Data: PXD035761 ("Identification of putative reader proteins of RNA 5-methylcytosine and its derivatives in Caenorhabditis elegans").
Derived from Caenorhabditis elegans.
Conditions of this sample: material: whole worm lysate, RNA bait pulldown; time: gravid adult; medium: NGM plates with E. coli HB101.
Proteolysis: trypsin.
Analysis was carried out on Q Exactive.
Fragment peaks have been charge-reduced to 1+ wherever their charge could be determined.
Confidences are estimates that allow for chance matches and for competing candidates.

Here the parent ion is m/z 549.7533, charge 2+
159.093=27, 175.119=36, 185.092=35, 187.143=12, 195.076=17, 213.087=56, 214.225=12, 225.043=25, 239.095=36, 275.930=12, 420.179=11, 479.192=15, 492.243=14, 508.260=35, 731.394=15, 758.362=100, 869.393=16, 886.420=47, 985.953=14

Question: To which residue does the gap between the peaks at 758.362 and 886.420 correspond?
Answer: The peaks are 128.058 apart, matching glutamine (Q) with residue mass 128.059.

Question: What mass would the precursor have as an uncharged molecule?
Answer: 1097.492 Da, calculated as (m/z − 1.00728) × 2.

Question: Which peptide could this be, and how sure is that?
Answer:
* DPQSYFWR: confident

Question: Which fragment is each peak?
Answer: 758.362 y5; 213.087 b2; 886.420 y6; 175.119 y1; 185.092 a2; 159.093 imm(W); 195.076 b2-18; 869.393 y6-17; 492.243 y7(2+)